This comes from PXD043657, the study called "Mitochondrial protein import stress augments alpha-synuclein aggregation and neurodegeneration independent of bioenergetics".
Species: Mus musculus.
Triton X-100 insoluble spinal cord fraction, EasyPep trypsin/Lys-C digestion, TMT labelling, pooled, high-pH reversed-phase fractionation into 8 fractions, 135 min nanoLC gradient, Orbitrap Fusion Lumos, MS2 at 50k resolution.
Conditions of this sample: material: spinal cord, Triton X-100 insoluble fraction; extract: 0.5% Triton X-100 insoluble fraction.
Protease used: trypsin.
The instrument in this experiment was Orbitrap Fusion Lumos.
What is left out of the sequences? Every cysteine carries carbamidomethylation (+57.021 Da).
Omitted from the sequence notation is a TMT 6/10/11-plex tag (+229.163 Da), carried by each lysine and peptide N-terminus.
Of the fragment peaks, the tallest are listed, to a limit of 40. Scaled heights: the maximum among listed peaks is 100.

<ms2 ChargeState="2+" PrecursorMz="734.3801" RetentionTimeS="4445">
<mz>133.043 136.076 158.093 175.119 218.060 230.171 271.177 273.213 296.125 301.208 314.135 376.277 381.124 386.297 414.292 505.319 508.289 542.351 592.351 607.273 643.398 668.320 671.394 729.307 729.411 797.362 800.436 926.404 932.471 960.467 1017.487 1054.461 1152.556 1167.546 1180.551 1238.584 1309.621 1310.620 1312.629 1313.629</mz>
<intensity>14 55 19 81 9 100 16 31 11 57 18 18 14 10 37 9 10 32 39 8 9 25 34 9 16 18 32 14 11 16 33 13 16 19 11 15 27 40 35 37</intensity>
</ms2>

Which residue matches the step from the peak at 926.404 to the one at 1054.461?
Between the peaks lies a gap of 128.057, matching glutamine (Q), for which the residue mass is 128.059.

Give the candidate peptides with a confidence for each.
ALQEECGYLR
Probability: 99%
Lower-ranked matches: none

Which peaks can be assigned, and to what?
- imm(C(cam)), 133.043
- imm(Y), 136.076
- y1-NH3, 158.093
- y1, 175.119
- int. CG, 218.060
- intact tag, 230.171
- y2-NH3, 271.177
- a1, 273.213
- b1, 301.208
- int. CGY, 381.124
- a2, 386.297
- b2, 414.292
- y4, 508.289
- b3, 542.351
- a4, 643.398
- y5, 668.320
- b4, 671.394
- y6, 797.362
- b5, 800.436
- y7, 926.404
- a6, 932.471
- b6, 960.467
- b7, 1017.487
- y8, 1054.461
- a8, 1152.556
- y9, 1167.546
- b8, 1180.551

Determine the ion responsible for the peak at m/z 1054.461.
m/z: 1054.461 | Ion: y8 | Description: the last 8 residues (QEECGYLR), charge 1+

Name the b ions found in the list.
b1, b2, b3, b4, b5, b6, b7 and b8.

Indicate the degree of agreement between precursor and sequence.
Calculated m/z 734.3768 implies an error of +4.5 ppm.